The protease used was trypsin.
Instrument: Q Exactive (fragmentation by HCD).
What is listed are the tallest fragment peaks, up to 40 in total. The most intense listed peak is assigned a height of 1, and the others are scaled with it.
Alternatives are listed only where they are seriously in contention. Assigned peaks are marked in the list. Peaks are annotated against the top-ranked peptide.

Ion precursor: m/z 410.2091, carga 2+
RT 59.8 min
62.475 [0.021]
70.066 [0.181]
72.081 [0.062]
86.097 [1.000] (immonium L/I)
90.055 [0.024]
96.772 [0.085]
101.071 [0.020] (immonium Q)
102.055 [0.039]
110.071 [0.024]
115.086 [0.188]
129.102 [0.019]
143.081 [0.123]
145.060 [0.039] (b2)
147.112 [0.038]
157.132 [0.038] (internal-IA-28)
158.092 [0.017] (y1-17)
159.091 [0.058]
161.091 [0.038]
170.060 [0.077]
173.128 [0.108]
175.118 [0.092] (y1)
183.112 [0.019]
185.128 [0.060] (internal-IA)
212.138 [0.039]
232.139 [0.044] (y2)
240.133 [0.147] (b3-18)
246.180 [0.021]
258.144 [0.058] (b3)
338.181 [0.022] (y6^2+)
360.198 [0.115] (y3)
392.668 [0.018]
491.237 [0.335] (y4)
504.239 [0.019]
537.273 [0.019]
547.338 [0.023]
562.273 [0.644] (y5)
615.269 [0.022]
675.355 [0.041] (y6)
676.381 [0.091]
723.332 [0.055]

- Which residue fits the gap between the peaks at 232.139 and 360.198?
  The gap is 128.059, which matches glutamine (Q), residue mass 128.059.

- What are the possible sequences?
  {"GSIAMQGR": "high"}

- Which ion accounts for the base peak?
  The m/z 86.097 peak is immonium L/I, meaning the immonium ion of leucine or isoleucine.

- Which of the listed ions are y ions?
  y1, y2, y3, y4, y5 and y6.

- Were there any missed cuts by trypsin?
  No missed cleavages.